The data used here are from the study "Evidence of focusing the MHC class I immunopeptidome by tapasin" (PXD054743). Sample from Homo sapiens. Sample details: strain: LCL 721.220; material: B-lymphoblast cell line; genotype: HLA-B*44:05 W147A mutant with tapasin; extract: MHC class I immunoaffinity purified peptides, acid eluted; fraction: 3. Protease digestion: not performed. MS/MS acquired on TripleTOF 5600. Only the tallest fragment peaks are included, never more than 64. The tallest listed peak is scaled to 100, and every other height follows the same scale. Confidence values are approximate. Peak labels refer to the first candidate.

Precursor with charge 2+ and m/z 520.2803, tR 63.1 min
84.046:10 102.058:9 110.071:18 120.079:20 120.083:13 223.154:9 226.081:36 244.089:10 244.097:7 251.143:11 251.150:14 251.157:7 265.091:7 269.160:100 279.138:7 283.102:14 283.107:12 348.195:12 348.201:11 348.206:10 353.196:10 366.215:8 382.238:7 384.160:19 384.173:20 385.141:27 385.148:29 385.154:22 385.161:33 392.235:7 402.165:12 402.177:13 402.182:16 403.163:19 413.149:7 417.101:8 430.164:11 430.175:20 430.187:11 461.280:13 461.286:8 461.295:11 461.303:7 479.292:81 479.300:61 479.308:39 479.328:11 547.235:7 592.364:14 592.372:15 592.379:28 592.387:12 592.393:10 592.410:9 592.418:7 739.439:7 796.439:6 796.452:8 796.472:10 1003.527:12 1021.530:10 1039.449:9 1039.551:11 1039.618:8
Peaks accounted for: 269.16 -> y2 +HL, 382.24 -> y3 +I, 479.30 -> y4 +P, 592.38 -> y5 +L, 739.44 -> y6 +F, 796.47 -> y7 +G, 244.09 -> b2 +EN, 251.15 -> y2-H2O, 461.29 -> y4-H2O, 226.08 -> b2-H2O, 283.10 -> b3-H2O, 430.18 -> b4-H2O, 102.06 -> a1, 1039.55 -> precursor, 348.20 -> int PIH, 84.05 -> E-H2O immonium, 110.07 -> H immonium, 120.08 -> F immonium
Best match: ENGFLPIHL (prob. 99%)
Modified residues: none
Formula: C49H74N12O13
Calculated monoisotopic mass: 1038.5498 Da
Precursor mass error: -3.6 ppm
Matched intensity: 37%
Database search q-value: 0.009
Observed mass: 1038.546 Da
Residues the ladder does not order: E1-N2, H8-L9